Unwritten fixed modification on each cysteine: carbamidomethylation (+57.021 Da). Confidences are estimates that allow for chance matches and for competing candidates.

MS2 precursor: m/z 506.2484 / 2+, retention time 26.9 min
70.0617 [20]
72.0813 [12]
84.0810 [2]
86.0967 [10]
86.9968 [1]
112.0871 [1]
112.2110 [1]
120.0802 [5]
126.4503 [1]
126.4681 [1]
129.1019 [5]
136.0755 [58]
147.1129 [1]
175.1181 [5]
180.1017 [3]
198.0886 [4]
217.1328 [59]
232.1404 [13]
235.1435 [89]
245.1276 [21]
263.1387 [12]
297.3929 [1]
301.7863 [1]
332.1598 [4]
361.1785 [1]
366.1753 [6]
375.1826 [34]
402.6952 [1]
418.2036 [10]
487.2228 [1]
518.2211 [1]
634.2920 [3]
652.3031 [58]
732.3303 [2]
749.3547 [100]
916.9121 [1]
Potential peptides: {"YVPFSGEGR": 0.99}
Modifications: none
Precursor mass error: +0.1 ppm
Intensity explained: 79%
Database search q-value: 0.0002
From protein: UBX domain-containing protein 1 (SMACR_03176, A0A8S8ZYP6)
Location: 297-305
Taxon: Sordaria macrospora
Observed mass: 1010.482 Da
Order not fixed by the main ion series: Y1-V2, F4-S5
Marked peaks: 175.1181: y1 +R; 232.1404: y2 +G; 361.1785: y3 +E; 418.2036: y4 +G; 652.3031: y6 +FS; 749.3547: y7 +P; 375.1826: y7++; 263.1387: b2 +YV; 487.2228: y5-H2O; 634.2920: y6-H2O; 732.3303: y7-NH3; 366.1753: y7-H2O++; 245.1276: b2-H2O; 235.1435: a2; 332.1598: internal-PFS; 518.2211: internal-PFSGE; 72.0813: V immonium; 112.0871: R-NH3 immonium; 120.0802: F immonium; 136.0755: Y immonium

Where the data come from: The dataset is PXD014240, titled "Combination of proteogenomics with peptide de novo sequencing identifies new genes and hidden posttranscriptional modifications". Source organism: Sordaria macrospora. The sample: strain: R19027 (wild type); genotype: wild type; genome: PRJNA391581; material: mycelium; time: 7 days; medium: BMM liquid medium; method: trypsin digestion, pH 8. Digestion protease: trypsin.